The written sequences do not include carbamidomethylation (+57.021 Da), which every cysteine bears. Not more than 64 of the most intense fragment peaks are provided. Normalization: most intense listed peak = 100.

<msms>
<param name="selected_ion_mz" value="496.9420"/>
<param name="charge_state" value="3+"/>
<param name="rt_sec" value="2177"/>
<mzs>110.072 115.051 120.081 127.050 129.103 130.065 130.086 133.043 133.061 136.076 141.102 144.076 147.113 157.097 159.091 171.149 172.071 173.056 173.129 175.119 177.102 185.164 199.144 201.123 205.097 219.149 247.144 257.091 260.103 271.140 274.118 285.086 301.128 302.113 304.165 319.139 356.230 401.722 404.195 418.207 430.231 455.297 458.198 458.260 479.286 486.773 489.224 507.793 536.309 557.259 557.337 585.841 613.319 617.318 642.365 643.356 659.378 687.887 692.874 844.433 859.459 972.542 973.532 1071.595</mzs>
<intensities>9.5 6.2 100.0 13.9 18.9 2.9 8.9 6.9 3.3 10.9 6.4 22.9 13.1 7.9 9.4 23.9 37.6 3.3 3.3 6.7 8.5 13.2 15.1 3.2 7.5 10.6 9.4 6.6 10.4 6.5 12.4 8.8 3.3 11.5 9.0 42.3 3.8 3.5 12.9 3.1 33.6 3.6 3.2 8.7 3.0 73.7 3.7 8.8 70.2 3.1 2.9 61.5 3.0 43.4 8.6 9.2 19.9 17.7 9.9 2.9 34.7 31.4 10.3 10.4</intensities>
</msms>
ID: NGFVVLK(+114.04)GRPCK
How sure: 0.99
Not ruled out: none
PTMs: a diglycine remnant of ubiquitin on K7
Calculated monoisotopic mass: 1487.8031 Da
Error: +0.7 ppm
Bonds covered: 9 of 11
Precursor neutral mass: 1487.804 Da
Order not shown by the fragments: G8-R9, P10-C11
Assigned peaks: 120.081 is imm F | 129.103 is y1-18 | 130.086 is y1-17 | 133.043 is imm C(cam) | 144.076 is a2 | 147.113 is y1 | 171.149 is int. VV-28 | 172.071 is b2 | 177.102 is int. GF-28 | 199.144 is int. VV | 205.097 is int. GF | 219.149 is int. FV-28 | 247.144 is int. FV | 301.128 is b3-18 | 302.113 is b3-17 | 304.165 is int. GFV | 319.139 is b3 | 356.230 is int. LK(+114.04) | 404.195 is y3 | 418.207 is b4 | 430.231 is y6^2 | 455.297 is int. VLK(+114.04) | 486.773 is y7^2 | 536.309 is y8^2 | 585.841 is y9^2 | 617.318 is y5 | 659.378 is y10^2 | 687.887 is y11^2 | 859.459 is y6 | 972.542 is y7

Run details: organism=Mus musculus. Sample details: material: macrophages; treatment: vehicle (PBS); extract: K-ε-GG ubiquitin remnant peptide enrichment. Proteins were digested with trypsin. The instrument in this experiment was Q Exactive; ions were fragmented by HCD.